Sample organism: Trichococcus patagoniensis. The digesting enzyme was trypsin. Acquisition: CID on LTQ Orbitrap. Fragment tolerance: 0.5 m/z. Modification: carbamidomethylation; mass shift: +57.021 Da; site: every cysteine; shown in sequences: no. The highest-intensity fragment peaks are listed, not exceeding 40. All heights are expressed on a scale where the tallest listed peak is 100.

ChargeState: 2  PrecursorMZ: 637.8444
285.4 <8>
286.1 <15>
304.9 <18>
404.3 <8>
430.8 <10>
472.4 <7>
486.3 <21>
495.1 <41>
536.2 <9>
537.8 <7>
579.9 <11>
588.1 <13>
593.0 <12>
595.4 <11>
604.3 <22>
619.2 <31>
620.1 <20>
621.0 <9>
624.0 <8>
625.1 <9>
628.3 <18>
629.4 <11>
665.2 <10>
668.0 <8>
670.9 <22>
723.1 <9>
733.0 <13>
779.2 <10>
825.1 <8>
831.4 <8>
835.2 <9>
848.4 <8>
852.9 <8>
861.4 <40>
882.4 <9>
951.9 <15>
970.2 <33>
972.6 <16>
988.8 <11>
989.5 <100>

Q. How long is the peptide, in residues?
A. Peptide length = 11 residues.

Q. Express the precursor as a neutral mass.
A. 1273.674 Da, obtained as 2 × (m/z − 1.00728).

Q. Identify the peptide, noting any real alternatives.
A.
- VWQQESIVSAK	0.99

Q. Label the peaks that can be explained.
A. 286.1 (b2), 304.9 (y3), 404.3 (y4), 495.1 (y9^2+), 588.1 (y10^2+), 604.3 (y6), 670.9 (b5), 733.0 (y7), 861.4 (y8), 970.2 (b8), 989.5 (y9)